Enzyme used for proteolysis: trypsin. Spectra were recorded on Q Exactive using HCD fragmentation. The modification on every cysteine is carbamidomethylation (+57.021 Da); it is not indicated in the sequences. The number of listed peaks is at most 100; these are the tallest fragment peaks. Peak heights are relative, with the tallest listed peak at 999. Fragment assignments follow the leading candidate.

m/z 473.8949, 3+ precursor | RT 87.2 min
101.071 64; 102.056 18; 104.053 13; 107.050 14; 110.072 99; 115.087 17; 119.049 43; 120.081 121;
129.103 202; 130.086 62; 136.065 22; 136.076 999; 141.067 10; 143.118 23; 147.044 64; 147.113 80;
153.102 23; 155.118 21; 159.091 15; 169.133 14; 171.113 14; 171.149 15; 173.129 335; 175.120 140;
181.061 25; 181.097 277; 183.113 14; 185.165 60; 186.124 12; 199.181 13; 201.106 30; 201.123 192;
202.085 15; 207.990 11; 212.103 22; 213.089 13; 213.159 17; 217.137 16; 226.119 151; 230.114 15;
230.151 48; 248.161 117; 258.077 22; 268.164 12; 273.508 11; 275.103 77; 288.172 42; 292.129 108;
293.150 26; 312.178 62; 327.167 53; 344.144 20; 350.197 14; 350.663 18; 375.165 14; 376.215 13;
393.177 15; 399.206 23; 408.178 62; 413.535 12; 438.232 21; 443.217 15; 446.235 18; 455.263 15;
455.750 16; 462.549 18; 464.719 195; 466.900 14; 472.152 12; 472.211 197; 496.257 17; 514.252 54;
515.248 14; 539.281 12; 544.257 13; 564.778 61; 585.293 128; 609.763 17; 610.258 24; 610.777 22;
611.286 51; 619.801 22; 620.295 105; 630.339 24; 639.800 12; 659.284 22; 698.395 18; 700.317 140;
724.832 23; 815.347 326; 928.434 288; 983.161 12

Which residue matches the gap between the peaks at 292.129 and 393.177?
The interval measures 101.048 and matches threonine (T), residue mass 101.048.

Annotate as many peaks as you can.
- y1, 175.120
- y2, 312.178
- y3, 472.211
- y4, 585.293
- y4++, 293.150
- y5, 700.317
- y5++, 350.663
- y6, 815.347
- y6++, 408.178
- y7, 928.434
- y7++, 464.719
- y8++, 514.252
- y9++, 564.778
- b2, 292.129
- b3, 393.177
- y10-H2O++, 619.801
- y10-NH3++, 620.295
- b2-NH3, 275.103
- b3-H2O, 375.165
- internal TV-CO, 173.129
- internal TV-H2O, 183.113
- internal VI-CO, 185.165
- internal TV, 201.123
- internal QT-H2O, 212.103
- internal VI, 213.159
- internal QT, 230.114
- internal IDD, 344.144
- internal VIDD, 443.217
- immonium Q, 101.071
- immonium H, 110.072
- immonium Y, 136.076

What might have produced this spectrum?
YQTVIDDICHR
ID confidence: 0.99

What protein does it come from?
Squalene synthase (Fdft1, P53798), residues 139 to 149.

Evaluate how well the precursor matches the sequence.
theoretical_mz=473.8944; error=+1.1 ppm.

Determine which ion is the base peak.
The identity of the m/z 136.076 peak is immonium Y: the immonium ion of tyrosine.

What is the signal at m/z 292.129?
The annotation at m/z 292.129 is b2, which stands for the first 2 residues (YQ), charge 1+.